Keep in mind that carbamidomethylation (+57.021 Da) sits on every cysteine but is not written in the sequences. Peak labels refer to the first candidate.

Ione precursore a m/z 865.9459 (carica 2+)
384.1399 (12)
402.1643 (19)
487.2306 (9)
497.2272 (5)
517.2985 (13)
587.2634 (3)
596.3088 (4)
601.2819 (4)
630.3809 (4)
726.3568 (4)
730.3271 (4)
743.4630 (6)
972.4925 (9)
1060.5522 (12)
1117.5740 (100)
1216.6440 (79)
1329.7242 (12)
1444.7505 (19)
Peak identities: 517.2985 y4, 630.3809 y5 +I, 743.4630 y6 +L, 1060.5522 y9 +SDD, 1117.5740 y10 +G, 1216.6440 y11 +V, 1329.7242 y12 +I, 1444.7505 y13 +D, 402.1643 b5, 596.3088 b7-H2O
Best hit: SAGADIVGSDDLIEQIK (prob. 99%)
Monoisotopic mass: 1729.8734 Da; Error: +2.2 ppm; Backbone bonds with an ion: 8 of 16; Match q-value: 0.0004; Measured neutral mass: 1729.877 Da; Order taken from the database: S1-A4, S9-D11, E14-K17

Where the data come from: The sample material stems from Arabidopsis thaliana. Sample conditions: material: rosette leaf, StrepTactin affinity eluate. The digesting enzyme was trypsin. MS used: Q Exactive.